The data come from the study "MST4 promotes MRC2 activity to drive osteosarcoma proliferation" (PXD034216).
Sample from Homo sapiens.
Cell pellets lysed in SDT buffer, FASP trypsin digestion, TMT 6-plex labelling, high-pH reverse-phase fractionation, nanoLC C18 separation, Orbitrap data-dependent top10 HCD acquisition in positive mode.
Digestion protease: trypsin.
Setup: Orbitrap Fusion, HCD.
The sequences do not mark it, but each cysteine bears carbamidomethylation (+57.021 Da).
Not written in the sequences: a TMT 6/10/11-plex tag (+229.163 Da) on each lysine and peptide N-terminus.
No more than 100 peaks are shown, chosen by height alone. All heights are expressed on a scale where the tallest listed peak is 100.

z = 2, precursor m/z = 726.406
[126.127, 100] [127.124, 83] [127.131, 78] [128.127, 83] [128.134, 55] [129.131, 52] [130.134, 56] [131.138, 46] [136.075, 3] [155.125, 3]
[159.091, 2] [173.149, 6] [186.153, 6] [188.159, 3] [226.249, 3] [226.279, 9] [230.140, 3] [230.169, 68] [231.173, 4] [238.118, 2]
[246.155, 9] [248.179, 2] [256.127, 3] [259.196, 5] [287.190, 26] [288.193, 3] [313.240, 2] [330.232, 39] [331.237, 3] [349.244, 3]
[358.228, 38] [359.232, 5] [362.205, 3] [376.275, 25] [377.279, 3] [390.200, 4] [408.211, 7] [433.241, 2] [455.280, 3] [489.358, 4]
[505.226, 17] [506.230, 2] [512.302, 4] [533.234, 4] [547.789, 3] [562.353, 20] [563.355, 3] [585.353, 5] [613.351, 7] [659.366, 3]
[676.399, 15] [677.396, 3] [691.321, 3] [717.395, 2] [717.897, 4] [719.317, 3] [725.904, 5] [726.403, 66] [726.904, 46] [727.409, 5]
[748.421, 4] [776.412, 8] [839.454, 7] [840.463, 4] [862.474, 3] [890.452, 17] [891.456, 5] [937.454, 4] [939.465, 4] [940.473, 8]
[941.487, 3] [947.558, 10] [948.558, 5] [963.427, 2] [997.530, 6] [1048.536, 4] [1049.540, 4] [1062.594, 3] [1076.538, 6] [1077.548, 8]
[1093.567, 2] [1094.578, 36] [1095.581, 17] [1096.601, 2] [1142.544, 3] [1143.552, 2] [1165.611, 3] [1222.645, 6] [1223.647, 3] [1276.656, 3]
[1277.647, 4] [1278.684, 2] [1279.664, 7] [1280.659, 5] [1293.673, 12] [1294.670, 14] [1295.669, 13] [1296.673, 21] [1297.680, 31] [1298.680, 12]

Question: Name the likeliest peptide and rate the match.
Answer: GAPGTYNWK (confidence 99%)

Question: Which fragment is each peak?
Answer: 126.13 reporter | 127.12 reporter | 127.13 reporter | 128.13 reporter | 128.13 reporter | 129.13 reporter | 130.13 reporter | 131.14 reporter | 136.08 imm(Y) | 159.09 imm(W) | 230.17 tag ion | 231.17 tag ion isotope | 238.12 PGT-H2O internal | 256.13 PGT internal | 259.20 a1 | 287.19 b1 | 288.19 b1 isotope | 330.23 a2 | 331.24 a2 isotope | 358.23 b2 | 359.23 b2 isotope | 376.28 y1 | 377.28 y1 isotope | 455.28 b3 | 512.30 b4 | 533.23 PGTYN internal | 547.79 y7^2+ | 562.35 y2 | 563.36 y2 isotope | 585.35 a5 | 613.35 b5 | 659.37 y3-NH3 | 676.40 y3 | 677.40 y3 isotope | 717.40 precursor-H2O^2+ | 717.90 precursor-NH3^2+ | 719.32 PGTYNW internal | 726.40 precursor^2+ | 726.90 precursor^2+ isotope | 727.41 precursor^2+ 2nd isotope | 748.42 a6 | 776.41 b6 | 839.45 y4 | 840.46 y4 isotope | 890.45 b7 | 891.46 b7 isotope | 997.53 y6 | 1048.54 a8 | 1049.54 a8 isotope | 1076.54 b8 | 1077.55 y7-NH3 | 1094.58 y7 | 1095.58 y7 isotope | 1165.61 y8

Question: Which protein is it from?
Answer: Integrin alpha-6 (ITGA6, P23229), residues 206 to 214 (other genes whose proteins hold it: 1).

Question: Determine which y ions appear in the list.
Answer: y1, y2, y3, y4, y6, y7 and y8.

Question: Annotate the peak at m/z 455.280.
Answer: The ion observed at m/z 455.280 is b3. It represents the first 3 residues (GAP), charge 1+.